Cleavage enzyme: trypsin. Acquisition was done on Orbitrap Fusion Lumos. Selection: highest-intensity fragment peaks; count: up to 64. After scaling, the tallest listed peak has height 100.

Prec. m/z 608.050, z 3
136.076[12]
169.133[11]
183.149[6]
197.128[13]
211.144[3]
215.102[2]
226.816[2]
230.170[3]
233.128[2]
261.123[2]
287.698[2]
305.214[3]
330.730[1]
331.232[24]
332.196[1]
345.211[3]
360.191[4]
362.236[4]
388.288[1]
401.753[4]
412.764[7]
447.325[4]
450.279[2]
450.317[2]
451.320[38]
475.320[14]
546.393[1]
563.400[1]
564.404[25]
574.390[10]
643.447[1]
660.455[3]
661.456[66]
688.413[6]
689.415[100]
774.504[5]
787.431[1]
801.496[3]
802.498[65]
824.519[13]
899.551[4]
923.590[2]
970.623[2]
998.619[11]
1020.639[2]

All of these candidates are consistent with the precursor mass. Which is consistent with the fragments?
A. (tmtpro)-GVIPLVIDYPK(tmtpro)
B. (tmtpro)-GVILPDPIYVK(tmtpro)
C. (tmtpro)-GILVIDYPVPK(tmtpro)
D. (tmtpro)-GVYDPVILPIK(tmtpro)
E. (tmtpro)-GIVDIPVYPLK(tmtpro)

Answer: E ((tmtpro)-GIVDIPVYPLK(tmtpro)). b and y ions matched in the spectrum: 3 for A, 5 for B, 3 for C, 5 for D and 15 for E.

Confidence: 0.99
Explained peaks:
136.076	imm(Y)
169.133	int(PV-CO)
183.149	int(IP-CO)
197.128	int(PV)
211.144	int(IP)
215.102	int(VD)
233.128	int(YP-CO)
261.123	int(YP)
305.214	tag ion
331.232	y(3)++
360.191	int(PVY)
362.236	b(1)
412.764	y(4)++
447.325	a(2)
451.320	y(1)
475.320	b(2)
546.393	a(3)
564.404	y(2)
574.390	b(3)
643.447	y(3)-H2O
661.456	y(3)
689.415	b(4)
774.504	a(5)
802.498	b(5)
824.519	y(4)
899.551	b(6)
923.590	y(5)
970.623	a(7)
998.619	b(7)
1020.639	y(6)